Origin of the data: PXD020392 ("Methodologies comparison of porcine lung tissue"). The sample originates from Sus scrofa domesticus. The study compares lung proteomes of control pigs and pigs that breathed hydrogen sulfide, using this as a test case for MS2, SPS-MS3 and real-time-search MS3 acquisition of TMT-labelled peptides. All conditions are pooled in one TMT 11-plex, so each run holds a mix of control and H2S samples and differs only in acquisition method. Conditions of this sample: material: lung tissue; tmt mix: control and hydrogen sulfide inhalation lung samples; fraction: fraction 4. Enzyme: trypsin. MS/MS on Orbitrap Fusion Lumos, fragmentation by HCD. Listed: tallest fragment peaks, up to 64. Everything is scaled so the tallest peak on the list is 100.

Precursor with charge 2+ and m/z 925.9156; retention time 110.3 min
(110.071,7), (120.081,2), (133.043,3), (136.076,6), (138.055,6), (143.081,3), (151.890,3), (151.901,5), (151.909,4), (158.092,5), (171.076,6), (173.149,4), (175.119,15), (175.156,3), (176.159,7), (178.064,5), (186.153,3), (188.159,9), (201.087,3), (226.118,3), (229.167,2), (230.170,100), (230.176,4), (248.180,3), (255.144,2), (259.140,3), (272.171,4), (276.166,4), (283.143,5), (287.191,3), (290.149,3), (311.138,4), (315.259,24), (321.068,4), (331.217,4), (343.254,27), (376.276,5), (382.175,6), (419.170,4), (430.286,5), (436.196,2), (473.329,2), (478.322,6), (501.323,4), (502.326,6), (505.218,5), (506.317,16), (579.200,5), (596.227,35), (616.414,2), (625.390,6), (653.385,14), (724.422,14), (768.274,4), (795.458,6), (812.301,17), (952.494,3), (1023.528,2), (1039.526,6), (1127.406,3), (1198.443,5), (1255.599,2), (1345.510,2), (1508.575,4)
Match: [TMT6plex]-IYFAAEDTDC[Carbamidomethyl]C[Carbamidomethyl]TR (confidence 99%)
Calculated monoisotopic mass: 1849.8178 Da
Bonds covered: 10 of 12
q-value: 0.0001
Order not fixed by the main ion series: E6-D7, T8-D9
Labelled peaks: immonium F = 120.081, immonium C(cam) = 133.043, immonium Y = 136.076, internal AA = 143.081, y1-NH3 = 158.092, y1 = 175.119, internal AE = 201.087, cleaved tag = 230.170, y2-NH3 = 259.140, y2 = 276.166, internal YF-CO = 283.143, internal FAA = 290.149, internal YF = 311.138, a1 = 315.259, internal C[Carbamidomethyl]C[Carbamidomethyl] = 321.068, b1 = 343.254, internal YFA = 382.175, y3-NH3 = 419.170, y3 = 436.196, a2 = 478.322, b2 = 506.317, y4-NH3 = 579.200, y4 = 596.227, a3 = 625.390, b3 = 653.385, b4 = 724.422, b5 = 795.458, y6 = 812.301, b7 = 1039.526, y9 = 1127.406, y10 = 1198.443, b9 = 1255.599, y11 = 1345.510, y12 = 1508.575